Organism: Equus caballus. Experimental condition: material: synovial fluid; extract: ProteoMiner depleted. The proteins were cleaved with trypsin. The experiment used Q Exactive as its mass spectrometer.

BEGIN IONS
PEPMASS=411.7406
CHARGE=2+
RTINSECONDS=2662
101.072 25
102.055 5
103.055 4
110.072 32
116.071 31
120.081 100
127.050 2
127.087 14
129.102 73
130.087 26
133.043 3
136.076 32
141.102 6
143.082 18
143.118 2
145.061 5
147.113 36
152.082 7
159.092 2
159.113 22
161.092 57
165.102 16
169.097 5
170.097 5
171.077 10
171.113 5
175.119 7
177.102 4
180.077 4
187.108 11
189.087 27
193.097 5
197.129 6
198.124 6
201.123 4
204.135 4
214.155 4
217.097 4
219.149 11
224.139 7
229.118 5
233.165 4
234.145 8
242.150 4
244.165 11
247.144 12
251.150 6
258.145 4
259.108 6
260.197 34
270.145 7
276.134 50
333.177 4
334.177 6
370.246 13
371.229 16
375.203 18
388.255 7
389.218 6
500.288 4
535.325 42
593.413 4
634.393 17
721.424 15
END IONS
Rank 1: TSVFQLK
P(correct): 0.99
Theoretical neutral mass: 821.4647 Da; Matched intensity: 69%; Bonds covered: 6 of 6; Protein: Alpha-2-macroglobulin (A2M, F6QAD8); Measured neutral mass: 821.467 Da
Identified fragments: 101.072: imm. Q, 120.081: imm. F, 129.102: y1-H2O+, 130.087: y1-NH3+, 147.113: y1+, 159.113: SV-CO internal, 161.092: a2+, 169.097: SV-H2O internal, 171.077: b2-H2O+, 187.108: SV internal, 189.087: b2+, 214.155: QL-CO internal, 219.149: VF-CO internal, 242.150: QL internal, 247.144: VF internal, 260.197: y2+, 270.145: b3-H2O+, 276.134: FQ internal, 334.177: SVF internal, 370.246: y3-H2O+, 371.229: y3-NH3+, 375.203: VFQ internal, 388.255: y3+, 389.218: FQL internal, 535.325: y4+, 634.393: y5+, 721.424: y6+